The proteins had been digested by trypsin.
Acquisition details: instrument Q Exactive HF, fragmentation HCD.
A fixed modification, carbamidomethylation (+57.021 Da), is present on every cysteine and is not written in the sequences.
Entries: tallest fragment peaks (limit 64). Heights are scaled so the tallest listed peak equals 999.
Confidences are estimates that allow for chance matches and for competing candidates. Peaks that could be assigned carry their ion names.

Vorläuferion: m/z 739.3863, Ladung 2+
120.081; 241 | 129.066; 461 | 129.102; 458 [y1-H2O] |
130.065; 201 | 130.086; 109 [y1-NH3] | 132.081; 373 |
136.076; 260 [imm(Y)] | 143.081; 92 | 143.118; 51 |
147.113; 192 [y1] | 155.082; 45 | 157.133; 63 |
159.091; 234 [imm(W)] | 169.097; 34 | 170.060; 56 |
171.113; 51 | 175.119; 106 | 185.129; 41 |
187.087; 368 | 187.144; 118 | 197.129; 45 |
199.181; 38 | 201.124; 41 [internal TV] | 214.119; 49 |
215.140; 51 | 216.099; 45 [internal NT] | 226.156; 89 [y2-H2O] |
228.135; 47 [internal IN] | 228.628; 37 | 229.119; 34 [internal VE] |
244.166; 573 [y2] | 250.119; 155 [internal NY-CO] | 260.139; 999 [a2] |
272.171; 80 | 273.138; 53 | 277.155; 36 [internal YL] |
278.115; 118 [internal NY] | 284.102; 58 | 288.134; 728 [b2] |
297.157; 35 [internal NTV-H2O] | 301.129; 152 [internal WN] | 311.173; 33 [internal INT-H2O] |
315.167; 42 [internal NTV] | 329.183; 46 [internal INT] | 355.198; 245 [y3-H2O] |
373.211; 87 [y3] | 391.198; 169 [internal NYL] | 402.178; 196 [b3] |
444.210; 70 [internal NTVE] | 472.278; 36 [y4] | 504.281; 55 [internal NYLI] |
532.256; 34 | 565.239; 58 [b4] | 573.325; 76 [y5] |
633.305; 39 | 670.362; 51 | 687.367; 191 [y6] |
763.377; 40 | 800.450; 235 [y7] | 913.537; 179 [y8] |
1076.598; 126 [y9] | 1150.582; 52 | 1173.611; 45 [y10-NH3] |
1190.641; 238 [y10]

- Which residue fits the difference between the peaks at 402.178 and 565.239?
  The match is tyrosine (Y): gap 163.061, residue mass 163.063.

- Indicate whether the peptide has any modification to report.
  None to report.

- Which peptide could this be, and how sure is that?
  {"TWNYLINTVEPK": "99%"}

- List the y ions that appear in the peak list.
  y1, y2, y3, y4, y5, y6, y7, y8, y9 and y10.

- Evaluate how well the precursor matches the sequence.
  The theoretical value, m/z 739.3879, yields a relative error of -2.2 ppm.